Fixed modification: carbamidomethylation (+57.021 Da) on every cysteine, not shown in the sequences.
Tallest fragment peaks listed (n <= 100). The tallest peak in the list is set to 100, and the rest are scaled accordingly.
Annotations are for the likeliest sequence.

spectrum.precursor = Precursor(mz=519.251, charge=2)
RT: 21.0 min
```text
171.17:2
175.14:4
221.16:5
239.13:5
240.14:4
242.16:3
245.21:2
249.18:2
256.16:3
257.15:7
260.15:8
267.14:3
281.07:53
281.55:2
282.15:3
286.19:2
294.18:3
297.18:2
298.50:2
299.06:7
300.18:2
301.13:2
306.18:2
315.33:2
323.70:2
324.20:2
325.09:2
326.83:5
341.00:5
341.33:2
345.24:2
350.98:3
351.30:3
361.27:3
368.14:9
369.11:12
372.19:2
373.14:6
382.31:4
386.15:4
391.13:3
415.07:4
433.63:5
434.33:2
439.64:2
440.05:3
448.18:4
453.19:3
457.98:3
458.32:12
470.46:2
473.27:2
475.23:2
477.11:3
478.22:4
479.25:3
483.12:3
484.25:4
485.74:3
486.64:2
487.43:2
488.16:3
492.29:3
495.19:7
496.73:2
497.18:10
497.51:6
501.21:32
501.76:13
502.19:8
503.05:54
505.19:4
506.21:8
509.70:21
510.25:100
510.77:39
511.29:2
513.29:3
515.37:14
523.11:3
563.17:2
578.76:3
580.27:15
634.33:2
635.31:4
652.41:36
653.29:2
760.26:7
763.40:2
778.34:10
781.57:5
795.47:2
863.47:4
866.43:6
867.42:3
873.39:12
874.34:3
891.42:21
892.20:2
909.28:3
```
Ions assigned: 260.15 -> y2 | 361.27 -> y3 | 458.32 -> y4 | 515.37 -> y5 | 652.41 -> y6 | 257.15 -> b2 | 386.15 -> b3 | 580.27 -> b5 | 778.34 -> b7 | 891.42 -> b8 | 763.40 -> y7-H2O | 239.13 -> b2-H2O | 368.14 -> b3-H2O | 369.11 -> b3-NH3 | 505.19 -> b4-H2O | 506.21 -> b4-NH3 | 563.17 -> b5-NH3 | 873.39 -> b8-H2O | 510.25 -> p-H2O++ | 653.29 -> y6 13C
Suggested sequence: (fo)-NNEHGPTLK [75%]; or something else [25%]
Precursor neutral mass: 1036.487 Da

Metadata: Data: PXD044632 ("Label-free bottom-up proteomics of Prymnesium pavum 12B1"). The sample is from Prymnesium parvum. The sample: strain: 12B1; material: lyophilized cell pellet; extract: tryptic peptides (urea/SDS lysate). The peptides result from digestion with trypsin. Spectra from Orbitrap Fusion, fragmentation method CID. Fragment masses are of low resolution, good to about 0.5 m/z.